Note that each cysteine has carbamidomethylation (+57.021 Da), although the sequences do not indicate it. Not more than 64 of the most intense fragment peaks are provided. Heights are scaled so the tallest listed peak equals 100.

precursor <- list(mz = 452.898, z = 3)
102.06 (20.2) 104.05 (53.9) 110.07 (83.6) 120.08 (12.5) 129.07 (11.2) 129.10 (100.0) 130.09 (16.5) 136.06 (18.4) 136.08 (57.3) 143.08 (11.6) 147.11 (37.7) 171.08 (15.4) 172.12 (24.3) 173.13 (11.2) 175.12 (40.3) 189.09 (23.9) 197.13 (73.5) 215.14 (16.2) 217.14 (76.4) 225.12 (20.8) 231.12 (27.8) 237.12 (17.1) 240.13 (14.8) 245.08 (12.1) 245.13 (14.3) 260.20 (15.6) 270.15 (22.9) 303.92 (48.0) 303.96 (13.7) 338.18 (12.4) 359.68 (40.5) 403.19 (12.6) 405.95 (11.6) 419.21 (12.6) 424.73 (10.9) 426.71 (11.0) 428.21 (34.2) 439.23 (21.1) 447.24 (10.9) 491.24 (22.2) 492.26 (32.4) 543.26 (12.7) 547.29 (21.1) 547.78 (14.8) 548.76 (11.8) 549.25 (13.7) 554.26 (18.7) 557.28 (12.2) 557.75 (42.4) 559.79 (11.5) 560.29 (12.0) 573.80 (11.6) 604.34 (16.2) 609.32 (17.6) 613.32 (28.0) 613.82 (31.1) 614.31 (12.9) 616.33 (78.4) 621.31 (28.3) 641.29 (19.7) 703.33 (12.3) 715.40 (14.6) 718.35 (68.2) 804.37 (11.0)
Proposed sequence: MLEKHPEMVSR
Reliability: confident, 99%
Modified residues: none
Formula: C57H97N17O17S2
Theoretical neutral mass: 1355.6690 Da
Explained intensity: 35%
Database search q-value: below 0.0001
Protein match: Mast cell carboxypeptidase A (Cpa3, P15089)
Residues: 132-142
Species: Mus musculus
Order taken from the database: E3-K4, M8-S10
Matched peaks: imm(E) = 102.06 | imm(M) = 104.05 | imm(H) = 110.07 | y(1) = 175.12 | a(2) = 217.14 | b(2) = 245.13 | y(6)²⁺ = 359.68 | y(7)-H2O²⁺ = 419.21 | y(7)²⁺ = 428.21 | y(4) = 492.26 | y(9)-H2O²⁺ = 547.78 | y(10)²⁺ = 613.32 | y(10)²⁺ M+1 = 613.82 | y(5) = 621.31 | y(6) = 718.35

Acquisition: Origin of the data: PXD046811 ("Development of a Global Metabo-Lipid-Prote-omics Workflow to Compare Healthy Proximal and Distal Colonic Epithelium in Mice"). Biological source: Mus musculus. Conditions of this sample: genotype: wild type; health: healthy. The protease here was trypsin. Fragmentation: HCD; instrument: Q Exactive HF-X.